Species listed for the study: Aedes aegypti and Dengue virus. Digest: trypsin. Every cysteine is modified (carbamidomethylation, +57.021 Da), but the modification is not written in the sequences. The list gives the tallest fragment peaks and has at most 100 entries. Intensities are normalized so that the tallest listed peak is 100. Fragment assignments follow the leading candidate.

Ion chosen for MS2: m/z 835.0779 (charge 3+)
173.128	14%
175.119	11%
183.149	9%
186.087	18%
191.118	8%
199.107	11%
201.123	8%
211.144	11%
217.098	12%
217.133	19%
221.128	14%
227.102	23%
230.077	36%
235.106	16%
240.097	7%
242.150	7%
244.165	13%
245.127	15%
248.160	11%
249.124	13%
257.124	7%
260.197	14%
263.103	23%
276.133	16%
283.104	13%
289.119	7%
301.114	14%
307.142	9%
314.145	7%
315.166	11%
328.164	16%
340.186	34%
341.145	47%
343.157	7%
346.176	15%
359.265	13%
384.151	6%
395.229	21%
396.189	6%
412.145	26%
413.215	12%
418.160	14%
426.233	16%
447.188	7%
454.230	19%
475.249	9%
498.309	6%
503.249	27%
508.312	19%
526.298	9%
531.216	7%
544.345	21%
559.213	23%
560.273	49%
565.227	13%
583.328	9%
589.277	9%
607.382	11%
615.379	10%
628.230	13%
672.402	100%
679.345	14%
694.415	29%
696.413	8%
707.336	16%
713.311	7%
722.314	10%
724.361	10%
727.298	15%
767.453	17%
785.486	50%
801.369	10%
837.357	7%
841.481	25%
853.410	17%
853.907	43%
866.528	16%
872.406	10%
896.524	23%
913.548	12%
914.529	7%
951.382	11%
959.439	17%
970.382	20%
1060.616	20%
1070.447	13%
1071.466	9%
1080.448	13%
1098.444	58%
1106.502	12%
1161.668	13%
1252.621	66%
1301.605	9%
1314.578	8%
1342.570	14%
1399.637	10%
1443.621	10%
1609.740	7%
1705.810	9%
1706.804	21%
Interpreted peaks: 260.197 y2 | 359.265 y3 | 244.165 y4++ | 544.345 y5 | 615.379 y6 | 672.402 y7 | 785.486 y8 | 913.548 y9 | 1060.616 y10 | 1161.668 y11 | 263.103 b2 | 970.382 b8 | 1098.444 b9 | 1342.570 b11 | 1443.621 b12 | 722.314 b12++ | 896.524 y9-NH3 | 837.357 b7-H2O | 1080.448 b9-H2O | 713.311 b12-H2O++ | 235.106 a2 | 1070.447 a9 | 1314.578 a11 | 186.087 GAG internal | 242.150 LGA internal | 257.124 AGQ internal | 314.145 GAGQ internal | 328.164 PFT-H2O internal | 341.145 DQP internal | 346.176 PFT internal | 396.189 FTF internal
Best hit: FDSSFDRDQPFTFQLGAGQVIK (99%)
Modified residues: none
Theoretical neutral mass: 2502.2179 Da
Backbone bonds with an ion: 13 of 21
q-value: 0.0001
Neutral mass: 2502.212 Da
Order taken from the database: F1-D2, S3-D8, P10-F11, I21-K22